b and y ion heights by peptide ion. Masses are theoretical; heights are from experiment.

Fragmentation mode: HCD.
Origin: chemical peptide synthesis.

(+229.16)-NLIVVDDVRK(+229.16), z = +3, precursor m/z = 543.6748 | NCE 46
266.692  50 "y2++"
316.226  999 "y3++"
344.213  699 "b1"
373.740  90 "y4++"
376.276  440 "y1"
457.297  869 "b2"
530.322  20 "y7++"
532.377  10 "y2"
570.381  519 "b3"
586.864  20 "y8++"
631.445  140 "y3"
643.406  10 "y9++"
669.450  190 "b4"
746.472  40 "y4"
768.518  20 "b5"
861.499  20 "y5"
883.545  30 "b6"
960.568  30 "y6"
998.572  50 "b7"
1059.636  40 "y7"
1172.720  20 "y8"

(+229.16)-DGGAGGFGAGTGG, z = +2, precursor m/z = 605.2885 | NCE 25
133.061  108 "y2"
234.108  283 "y3"
291.130  202 "y4"
345.197  27 "b1"
362.167  94 "y5"
419.188  189 "y6"
459.240  27 "b3"
566.257  27 "y7"
644.320  432 "b6"
791.389  715 "b7"
848.410  648 "b8"
919.447  999 "b9"
976.469  445 "b10"
1077.516  27 "b11"

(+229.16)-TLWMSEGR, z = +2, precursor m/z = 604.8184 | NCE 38
175.119  380 "y1"
232.140  999 "y2"
290.131  30 "y5++"
331.218  480 "b1"
361.183  50 "y3"
444.302  549 "b2"
448.215  110 "y4"
579.255  160 "y5"
630.381  539 "b3"
761.422  270 "b4"
765.335  240 "y6"
848.454  170 "b5"
878.419  180 "y7"
977.496  110 "b6"

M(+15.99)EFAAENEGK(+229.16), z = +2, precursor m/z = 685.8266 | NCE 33
277.085  638 "b2"
376.276  234 "y1"
424.154  850 "b3"
433.297  893 "y2"
495.191  213 "b4"
562.340  319 "y3"
676.383  850 "y4"
805.425  808 "y5"
876.462  999 "y6"
947.500  765 "y7"
1094.568  340 "y8"